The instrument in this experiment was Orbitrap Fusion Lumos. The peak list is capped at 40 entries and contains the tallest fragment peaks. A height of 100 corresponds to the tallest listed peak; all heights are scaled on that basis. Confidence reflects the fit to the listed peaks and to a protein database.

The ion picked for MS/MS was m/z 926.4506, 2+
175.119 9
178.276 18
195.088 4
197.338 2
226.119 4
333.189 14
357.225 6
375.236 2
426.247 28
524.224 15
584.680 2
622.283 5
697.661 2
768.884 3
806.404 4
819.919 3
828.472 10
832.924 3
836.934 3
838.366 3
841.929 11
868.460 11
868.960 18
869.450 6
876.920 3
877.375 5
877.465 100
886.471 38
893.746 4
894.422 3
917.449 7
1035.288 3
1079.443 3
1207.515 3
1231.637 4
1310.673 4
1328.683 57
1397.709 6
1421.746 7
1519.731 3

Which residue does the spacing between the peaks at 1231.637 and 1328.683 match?
The gap amounts to 97.046; the matching residue is proline (P) at residue mass 97.053.

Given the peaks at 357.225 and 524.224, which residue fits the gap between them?
Gap: 166.999 | Match: serine (S) with phosphorylation | Residue mass: 166.998

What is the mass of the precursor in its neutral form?
That works out to 1850.887 Da: (m/z − 1.00728) × 2.

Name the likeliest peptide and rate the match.
VTRS[+79.9663]PPTQVAISSDSAR
Estimated confidence: firm, 99%

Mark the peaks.
| m/z | ion |
|---|---|
| 175.119 | y1 |
| 333.189 | y3 |
| 357.225 | b3 |
| 426.247 | b4-H3PO4 |
| 524.224 | b4 |
| 622.283 | y6 |
| 806.404 | y8 |
| 876.920 | y16²⁺ |
| 877.465 | parent-H3PO4²⁺ |
| 917.449 | parent-H2O²⁺ |
| 1231.637 | y12 |
| 1310.673 | y13-H2O |
| 1328.683 | y13 |
| 1397.709 | y14-H3PO4 |
| 1421.746 | b14-H3PO4 |
| 1519.731 | b14 |

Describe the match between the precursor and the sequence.
m/z (calc) = 926.4517; error = -1.1 ppm.

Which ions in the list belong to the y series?
y1, y3, y6, y8, y12, y13 and y16.

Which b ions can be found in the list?
b3, b4 and b14.